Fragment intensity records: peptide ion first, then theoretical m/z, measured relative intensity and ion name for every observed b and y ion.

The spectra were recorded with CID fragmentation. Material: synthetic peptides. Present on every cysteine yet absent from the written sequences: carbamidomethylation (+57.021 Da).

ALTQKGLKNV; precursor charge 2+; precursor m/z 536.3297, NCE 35
444.269/999 [y8²⁺] 477.790/820 [b9²⁺] 840.530/596 [b8] 712.435/418 [b7] 887.531/400 [y8] 232.129/267 [y2] 658.425/245 [y6] 360.224/199 [y3]
500.811/166 [y9²⁺] 185.128/126 [b2] 786.483/107 [y7] 420.769/106 [b8²⁺] 286.176/88 [b3] 414.235/62 [b4] 542.330/55 [b5] 599.351/47 [b6]
473.308/33 [y4] 393.745/16 [y7²⁺] 300.179/7 [b6²⁺] 530.330/7 [y5] 954.573/6 [b9] 1000.615/2 [y9] 329.716/2 [y6²⁺]

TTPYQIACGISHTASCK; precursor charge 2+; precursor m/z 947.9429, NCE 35
846.895/999 [y15²⁺] 1191.525/259 [y11] 903.435/258 [y8] 790.351/185 [y7] 1120.487/140 [y10] 874.890/124 [b16²⁺] 1304.609/116 [y12] 703.319/106 [y6]
960.457/99 [y9] 716.837/91 [y13²⁺] 704.361/80 [b6] 1192.567/65 [b11] 751.359/61 [b14²⁺] 798.369/54 [y14²⁺] 566.260/49 [y5] 394.175/39 [y3]
1105.535/39 [b10] 897.419/37 [y16²⁺] 775.398/36 [b7] 307.143/35 [y2] 591.277/31 [b5] 1430.673/28 [b13] 1692.783/28 [y15] 1432.667/28 [y13]
596.266/27 [y11²⁺] 465.213/24 [y4] 1501.710/23 [b14] 1595.730/22 [y14] 935.429/19 [b8] 1329.626/16 [b12] 463.219/13 [b4] 452.221/12 [y8²⁺]
992.451/11 [b9] 1748.773/10 [b16] 665.316/8 [b12²⁺] 300.155/8 [b3] 1793.831/6 [y16] 1588.742/5 [b15]

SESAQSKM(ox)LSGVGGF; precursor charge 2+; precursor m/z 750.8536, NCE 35
611.293/999 [b12²⁺] 1221.578/830 [b12] 978.456/637 [b9] 1065.488/633 [b10] 668.314/589 [b14²⁺] 639.803/551 [b13²⁺] 998.498/457 [y10] 523.251/441 [y6]
642.816/256 [y13²⁺] 561.758/241 [b11²⁺] 1122.510/240 [b11] 436.219/232 [y5] 280.129/230 [y3] 636.335/227 [y7] 503.210/184 [b5] 865.372/170 [b8]
911.466/167 [y9] 1126.556/151 [y11] 590.242/133 [b6] 783.371/116 [y8] 563.782/116 [y11²⁺] 707.338/109 [y14²⁺] 379.198/98 [y4] 304.114/73 [b3]
599.300/69 [y12²⁺] 533.248/67 [b10²⁺] 375.151/64 [b4] 1278.599/35 [b13] 1197.593/29 [y12] 489.732/27 [b9²⁺] 1284.625/23 [y13] 217.082/22 [b2]
456.236/13 [y9²⁺] 433.190/12 [b8²⁺] 223.108/11 [y2] 1335.621/7 [b14]

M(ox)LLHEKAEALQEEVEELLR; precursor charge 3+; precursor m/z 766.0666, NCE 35
1016.526/999 [y8] 659.372/767 [y5] 887.483/642 [y7] 758.441/549 [y6] 705.358/478 [b12²⁺] 576.808/476 [b10²⁺] 1144.584/452 [y9] 961.995/424 [y16²⁺]
640.837/407 [b11²⁺] 1018.537/388 [y17²⁺] 819.414/354 [b14²⁺] 530.330/312 [y4] 1152.608/230 [b10] 401.287/167 [y3] 1039.524/152 [b9] 968.487/129 [b8]
520.266/126 [b9²⁺] 511.270/120 [b4] 883.935/116 [b15²⁺] 374.211/109 [b3] 893.465/108 [y15²⁺] 288.203/83 [y2] 1257.668/78 [y10] 839.444/76 [b7]
769.880/71 [b13²⁺] 629.338/66 [y10²⁺] 828.944/64 [y14²⁺] 484.747/64 [b8²⁺] 729.378/61 [y12²⁺] 572.796/59 [y9²⁺] 1328.706/52 [y11] 261.127/51 [b2]
1280.667/45 [b11] 508.767/37 [y8²⁺] 444.245/32 [y7²⁺] 420.226/30 [b7²⁺] 379.724/20 [y6²⁺] 664.856/18 [y11²⁺] 384.707/15 [b6²⁺] 768.407/10 [b6]
1409.709/7 [b12] 330.190/5 [y5²⁺] 1457.748/5 [y12] 1538.752/4 [b13] 1528.785/4 [y13]

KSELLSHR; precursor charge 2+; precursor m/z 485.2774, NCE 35
841.453/999 [y7] 512.294/338 [y4] 421.230/338 [y7²⁺] 399.210/325 [y3] 754.421/317 [y6] 625.378/291 [y5] 795.436/194 [b7] 175.119/130 [y1]
571.345/81 [b5] 312.178/72 [y2] 345.177/53 [b3] 216.134/43 [b2] 313.193/34 [y5²⁺] 398.222/30 [b7²⁺] 658.377/21 [b6] 377.714/20 [y6²⁺]
329.692/17 [b6²⁺] 256.651/5 [y4²⁺] 286.176/5 [b5²⁺]

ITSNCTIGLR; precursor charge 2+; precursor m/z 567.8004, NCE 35
920.462/999 [y8] 559.356/580 [y5] 345.224/389 [y3] 511.258/343 [y9²⁺] 460.735/247 [y8²⁺] 719.387/209 [y6] 833.430/179 [y7] 215.139/177 [b2]
458.309/124 [y4] 1021.510/116 [y9] 175.119/60 [y1] 960.482/60 [b9] 790.376/57 [b7] 288.203/46 [y2] 416.214/36 [b4] 417.219/31 [y7²⁺]
677.292/30 [b6] 360.197/25 [y6²⁺] 576.245/21 [b5] 847.398/18 [b8] 302.171/3 [b3] 280.182/1 [y5²⁺]

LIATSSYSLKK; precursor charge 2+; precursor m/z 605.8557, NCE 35
984.536/999 [y9] 492.772/759 [y9²⁺] 812.451/379 [y7] 913.499/331 [y8] 549.314/255 [y10²⁺] 227.175/176 [b2] 406.729/147 [y7²⁺] 725.419/131 [y6]
573.324/102 [b6] 475.324/99 [y4] 298.213/72 [b3] 638.387/60 [y5] 457.253/51 [y8²⁺] 1064.599/33 [b10] 399.260/26 [b4] 936.504/23 [b9]
275.208/22 [y2] 388.292/17 [y3] 1097.620/15 [y10] 823.420/12 [b8] 736.388/11 [b7] 486.292/7 [b5] 363.213/4 [y6²⁺]

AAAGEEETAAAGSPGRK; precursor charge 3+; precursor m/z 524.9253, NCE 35
680.329/999 [y14²⁺] 651.818/343 [y13²⁺] 587.297/330 [y12²⁺] 751.366/170 [y16²⁺] 214.119/85 [b3] 458.254/53 [y10²⁺] 400.183/46 [b5] 601.342/32 [y6]
271.140/26 [b4] 457.288/23 [y4] 672.379/21 [y7] 372.212/19 [y8²⁺] 407.730/18 [y9²⁺] 336.693/13 [y7²⁺] 544.320/7 [y5] 830.353/6 [b9]
759.316/6 [b8] 658.268/6 [b7] 229.148/6 [y4²⁺] 743.416/6 [y8] 901.390/5 [b10] 301.174/5 [y6²⁺] 713.831/2 [b16²⁺] 814.453/1 [y9]
1029.448/1 [b12] 915.501/1 [y10] 1302.628/1 [y13] 360.235/1 [y3] 972.427/1 [b11] 1044.543/1 [y11] 529.225/1 [b6] 303.214/1 [y2]
1213.533/1 [b14]

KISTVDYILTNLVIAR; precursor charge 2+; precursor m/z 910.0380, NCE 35
1290.742/999 [y11] 1175.715/868 [y10] 899.567/679 [y8] 786.483/568 [y7] 1012.651/524 [y9] 1577.890/489 [y14] 644.361/352 [b6] 1033.593/245 [b9]
685.436/227 [y6] 920.509/177 [b8] 1389.810/174 [y12] 807.425/154 [b7] 1460.836/146 [b13] 1490.858/136 [y13] 1134.641/122 [b10] 787.464/112 [b14²⁺]
529.334/101 [b5] 1644.957/100 [b15] 359.240/100 [y3] 1573.920/100 [b14] 458.309/99 [y4] 1690.974/92 [y15] 1361.767/87 [b12] 789.448/68 [y14²⁺]
571.393/66 [y5] 845.991/42 [y15²⁺] 1248.683/35 [b11] 588.361/25 [y10²⁺] 329.218/21 [b3] 681.387/21 [b12²⁺] 624.845/19 [b11²⁺] 695.409/16 [y12²⁺]
430.266/14 [b4] 745.932/14 [y13²⁺] 450.287/8 [y8²⁺] 730.922/5 [b13²⁺] 517.300/5 [b9²⁺]

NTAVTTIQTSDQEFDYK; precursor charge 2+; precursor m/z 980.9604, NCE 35
1260.538/999 [y10] 1260.607/999 [b12] 1132.479/992 [y9] 1132.548/992 [b11] 944.400/680 [y7] 1575.717/669 [y13] 1031.432/465 [y8] 829.373/455 [y6]
829.441/455 [b8] 1373.622/354 [y11] 701.314/333 [y5] 701.383/333 [b7] 1474.670/314 [y12] 930.489/283 [b9] 386.203/219 [b4] 1651.745/208 [b15]
425.203/189 [y3] 1814.808/172 [b16] 1536.718/166 [b14] 1674.786/144 [y14] 572.271/129 [y4] 487.251/83 [b5] 837.896/79 [y14²⁺] 310.176/78 [y2]
566.743/68 [y9²⁺] 737.838/57 [y12²⁺] 923.939/55 [y16²⁺] 1017.521/51 [b10] 687.315/44 [y11²⁺] 287.135/42 [b3] 588.299/42 [b6]

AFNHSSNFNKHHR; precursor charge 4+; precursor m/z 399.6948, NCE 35
459.889/999 [y11³⁺] 508.912/523 [y12³⁺] 449.237/73 [y3] 421.875/70 [y10³⁺] 219.113/65 [b2] 474.553/60 [b12³⁺] 383.181/55 [b10³⁺] 225.122/51 [y3²⁺]
476.747/46 [y7²⁺] 563.779/43 [y9²⁺] 175.119/37 [y1] 376.188/34 [y9³⁺] 419.725/34 [y6²⁺] 520.263/28 [y8²⁺] 312.178/26 [y2] 510.220/20 [b9²⁺]
470.215/20 [b4] 346.191/17 [y5²⁺] 156.593/15 [y2²⁺] 280.153/14 [y6³⁺] 632.308/13 [y10²⁺] 279.127/12 [b5²⁺] 333.156/9 [b3] 574.268/9 [b10²⁺]
347.178/8 [y8³⁺] 453.199/7 [b8²⁺] 289.169/7 [y4²⁺] 318.167/6 [y7³⁺] 231.130/5 [y5³⁺] 1019.433/4 [b9] 193.115/3 [y4³⁺] 557.247/3 [b5]
577.332/2 [y4] 952.486/2 [y7] 711.327/1 [b12²⁺]

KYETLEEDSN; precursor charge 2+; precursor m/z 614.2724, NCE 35
635.340/999 [b5] 764.383/914 [b6] 893.425/541 [b7] 1095.484/532 [b9] 593.205/438 [y5] 464.162/366 [y4] 421.208/334 [b3] 807.337/303 [y7]
1008.452/275 [b8] 522.256/179 [b4] 548.246/173 [b9²⁺] 706.289/151 [y6] 447.216/135 [b7²⁺] 335.120/123 [y3] 504.730/93 [b8²⁺] 220.093/67 [y2]
936.379/63 [y8] 318.174/47 [b5²⁺] 292.166/42 [b2] 1099.443/5 [y9]

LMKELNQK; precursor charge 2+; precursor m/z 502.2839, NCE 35
380.222/999 [y6²⁺] 759.436/869 [y6] 631.341/622 [y5] 445.742/547 [y7²⁺] 389.214/197 [y3] 615.353/145 [b5] 857.455/122 [b7] 245.132/120 [b2]
373.227/99 [b3] 275.171/90 [y2] 729.396/75 [b6] 890.476/73 [y7] 147.113/28 [y1] 429.231/25 [b7²⁺] 316.174/12 [y5²⁺] 308.180/5 [b5²⁺]
251.638/4 [b4²⁺] 502.269/3 [b4] 502.298/3 [y4]

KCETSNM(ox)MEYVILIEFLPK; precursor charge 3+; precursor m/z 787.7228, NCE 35
746.445/999 [y6] 633.361/620 [y5] 1002.959/561 [b16²⁺] 864.904/549 [b14²⁺] 929.425/546 [b15²⁺] 695.278/526 [b11²⁺] 859.529/512 [y7] 751.820/483 [b12²⁺]
972.496/422 [y16²⁺] 972.613/422 [y8] 504.318/327 [y4] 244.166/285 [y2] 682.397/276 [y11²⁺] 357.250/270 [y3] 720.298/244 [b6] 867.333/226 [b7]
645.744/214 [b10²⁺] 878.457/170 [y14²⁺] 1071.681/153 [y9] 821.435/140 [y13²⁺] 486.810/128 [y8²⁺] 1117.033/107 [y18²⁺] 921.973/105 [y15²⁺] 606.255/103 [b5]
1127.417/102 [b9] 1108.028/97 [b18²⁺] 998.374/93 [b8] 1037.018/87 [y17²⁺] 1290.480/75 [b10] 564.212/73 [b9²⁺] 519.223/72 [b4] 1389.548/68 [b11]
536.344/67 [y9²⁺] 1234.745/54 [y10] 430.268/49 [y7²⁺] 434.170/39 [b7²⁺] 289.133/36 [b2] 317.184/29 [y5²⁺] 418.175/26 [b3] 1363.787/21 [y11]
1502.632/21 [b12] 260.115/19 [b4²⁺] 1728.801/4 [b14]